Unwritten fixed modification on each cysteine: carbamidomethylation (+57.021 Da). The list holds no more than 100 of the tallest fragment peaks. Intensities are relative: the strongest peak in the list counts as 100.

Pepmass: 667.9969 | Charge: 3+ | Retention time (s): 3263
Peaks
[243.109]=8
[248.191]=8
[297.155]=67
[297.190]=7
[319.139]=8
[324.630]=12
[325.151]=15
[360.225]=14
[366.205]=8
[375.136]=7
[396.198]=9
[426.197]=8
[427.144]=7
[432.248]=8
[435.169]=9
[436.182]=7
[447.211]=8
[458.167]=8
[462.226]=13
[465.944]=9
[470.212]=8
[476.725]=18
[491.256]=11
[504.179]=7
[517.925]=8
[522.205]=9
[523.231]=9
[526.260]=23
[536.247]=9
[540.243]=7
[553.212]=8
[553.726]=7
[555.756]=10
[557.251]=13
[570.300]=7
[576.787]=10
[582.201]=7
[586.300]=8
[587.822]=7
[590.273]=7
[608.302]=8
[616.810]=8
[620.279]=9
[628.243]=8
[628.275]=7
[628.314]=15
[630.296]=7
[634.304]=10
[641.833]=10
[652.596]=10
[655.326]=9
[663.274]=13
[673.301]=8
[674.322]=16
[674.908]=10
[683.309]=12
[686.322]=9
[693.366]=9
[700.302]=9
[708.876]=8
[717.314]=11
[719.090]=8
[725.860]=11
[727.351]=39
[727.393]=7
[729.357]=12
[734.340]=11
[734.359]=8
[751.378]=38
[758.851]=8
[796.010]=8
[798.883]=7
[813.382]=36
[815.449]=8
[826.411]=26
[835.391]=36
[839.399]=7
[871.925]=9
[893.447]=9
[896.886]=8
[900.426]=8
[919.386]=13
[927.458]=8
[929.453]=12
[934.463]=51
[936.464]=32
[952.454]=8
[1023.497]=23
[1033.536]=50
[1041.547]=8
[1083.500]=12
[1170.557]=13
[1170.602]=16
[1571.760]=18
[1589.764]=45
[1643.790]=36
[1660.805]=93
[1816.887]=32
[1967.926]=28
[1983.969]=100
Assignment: QGGVASGFQHVVTNEMNVK
Assignment confidence: almost certain
Next best: -
Modified residues: none
Formula: C85H136N26O28S
Explained intensity: 37%
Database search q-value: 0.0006
Order not fixed by the main ion series: Q1-G2, S6-Q9, N14-E15, N17-K19
Explained peaks: 243.109 = b3; 325.151 = b4-NH3; 360.225 = y3; 470.212 = internal-GFQH; 476.725 = b10-NH3++; 491.256 = y4; 526.260 = b11-NH3++; 540.243 = b7-NH3; 576.787 = y10-H2O++; 686.322 = b8-H2O; 717.314 = y6-NH3; 734.359 = y6; 813.382 = b16-NH3++; 835.391 = y7; 871.925 = y16-NH3++; 900.426 = y17-NH3++; 934.463 = y8; 1033.536 = y9; 1170.602 = y10; 1571.760 = y14-H2O; 1589.764 = y14; 1643.790 = y15-NH3; 1660.805 = y15; 1816.887 = y17

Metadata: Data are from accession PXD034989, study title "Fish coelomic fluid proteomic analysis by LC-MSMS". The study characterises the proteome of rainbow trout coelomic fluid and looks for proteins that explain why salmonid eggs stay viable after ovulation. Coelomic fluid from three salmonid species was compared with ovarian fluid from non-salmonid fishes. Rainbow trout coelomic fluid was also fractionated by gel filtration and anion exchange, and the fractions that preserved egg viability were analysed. Enzyme used for proteolysis: trypsin. MS instrument: timsTOF Pro.